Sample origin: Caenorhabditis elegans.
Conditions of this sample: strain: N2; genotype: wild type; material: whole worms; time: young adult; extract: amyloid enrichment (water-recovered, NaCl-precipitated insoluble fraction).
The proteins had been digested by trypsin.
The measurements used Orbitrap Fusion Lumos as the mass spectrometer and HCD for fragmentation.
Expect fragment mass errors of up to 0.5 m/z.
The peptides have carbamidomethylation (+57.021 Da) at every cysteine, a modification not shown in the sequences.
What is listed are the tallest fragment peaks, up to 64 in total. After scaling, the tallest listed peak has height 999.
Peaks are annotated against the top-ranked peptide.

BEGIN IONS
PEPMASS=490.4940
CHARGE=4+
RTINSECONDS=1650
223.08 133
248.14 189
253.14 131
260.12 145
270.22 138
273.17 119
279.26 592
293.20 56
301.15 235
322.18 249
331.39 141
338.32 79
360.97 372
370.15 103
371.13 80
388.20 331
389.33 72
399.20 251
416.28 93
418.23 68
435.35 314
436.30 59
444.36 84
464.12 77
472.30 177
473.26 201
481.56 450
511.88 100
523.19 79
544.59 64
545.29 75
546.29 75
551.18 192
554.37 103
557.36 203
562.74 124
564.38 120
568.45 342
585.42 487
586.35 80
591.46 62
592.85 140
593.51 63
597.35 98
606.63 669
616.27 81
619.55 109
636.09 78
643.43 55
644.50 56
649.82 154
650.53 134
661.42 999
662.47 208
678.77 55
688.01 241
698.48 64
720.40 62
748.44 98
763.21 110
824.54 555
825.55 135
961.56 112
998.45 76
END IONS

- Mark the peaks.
  b2-NH3	253.14
b2	270.22
b4^2	293.20
y2	322.18
y5^2	331.39
b3	399.20
y3	435.35
y3 13C	436.30
y7^2	481.56
a4	557.36
y8^2	562.74
y4	564.38
b8^2	568.45
b4	585.42
b4 13C	586.35
y9^2	606.63
y13^3	616.27
y5-H2O	643.43
y5-NH3	644.50
b9^2	649.82
y5	661.42
y5 13C	662.47
y10^2	688.01
b10^2	698.48
a5	720.40
b5	748.44
b11^2	763.21
y6	824.54
y6 13C	825.55
y7	961.56
b7	998.45

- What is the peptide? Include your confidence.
  IREWYSYHYPELFR - 99%

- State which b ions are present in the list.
  b2, b3, b4, b5, b7, b8, b9, b10 and b11.

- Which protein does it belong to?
  Nucleolar protein 56 (nol-56, Q21276), residues 192 to 205.